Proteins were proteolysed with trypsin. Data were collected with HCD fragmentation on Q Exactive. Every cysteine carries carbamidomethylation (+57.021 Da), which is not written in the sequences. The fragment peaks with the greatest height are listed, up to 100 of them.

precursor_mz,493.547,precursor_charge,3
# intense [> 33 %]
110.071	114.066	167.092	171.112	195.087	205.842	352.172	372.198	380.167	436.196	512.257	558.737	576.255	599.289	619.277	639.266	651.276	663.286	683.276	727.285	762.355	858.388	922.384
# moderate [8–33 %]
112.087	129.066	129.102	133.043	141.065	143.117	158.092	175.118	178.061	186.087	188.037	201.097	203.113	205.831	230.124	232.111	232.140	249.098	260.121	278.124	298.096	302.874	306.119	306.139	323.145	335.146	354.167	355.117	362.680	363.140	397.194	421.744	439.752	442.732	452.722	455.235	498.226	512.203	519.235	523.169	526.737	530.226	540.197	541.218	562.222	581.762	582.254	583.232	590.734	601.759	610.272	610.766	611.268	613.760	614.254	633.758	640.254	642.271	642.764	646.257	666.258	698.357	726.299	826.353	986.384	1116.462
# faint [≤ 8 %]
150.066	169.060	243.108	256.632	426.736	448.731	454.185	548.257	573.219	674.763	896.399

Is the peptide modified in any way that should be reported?
Yes - oxidation on M10 and oxidation on M12.

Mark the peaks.
651.276 → y13-CH4SO++
663.286 → y7-CH4SO
922.384 → y9-CH4SO
110.071 → Imm-H
576.255 → y6-CH4SO
436.196 → y4
372.198 → y4-CH4SO
762.355 → y8-CH4SO
380.167 → int. GQGH
683.276 → y13++
727.285 → y7
558.737 → y11-CH4SO++
171.112 → b2
112.087 → Imm-R-NH3
640.254 → y6
143.117 → a2
355.117 → int. GHC
986.384 → y9
562.222 → y10++
175.118 → y1
232.140 → y2
530.226 → y10-CH4SO++
519.235 → y5-CH4SO
590.734 → y11++
826.353 → y8
583.232 → y5
323.145 → int. QGH
158.092 → y1-NH3
133.043 → Imm-C(cam)
646.257 → y12-NH3++
1116.462 → y11-CH4SO
243.108 → int. GQG
896.399 → b9
674.763 → y13-NH3++
454.185 → int. GHCV

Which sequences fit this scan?
IGQGHCVSGM(ox)GM(ox)GR
Chance of being right: 99%

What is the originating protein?
Fibrillin-1 (Fbn1, Q61554), residues 2683 to 2696.

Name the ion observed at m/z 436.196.
At m/z 436.196 the ion is y4, which denotes the last 4 residues (GMGR), charge 1+.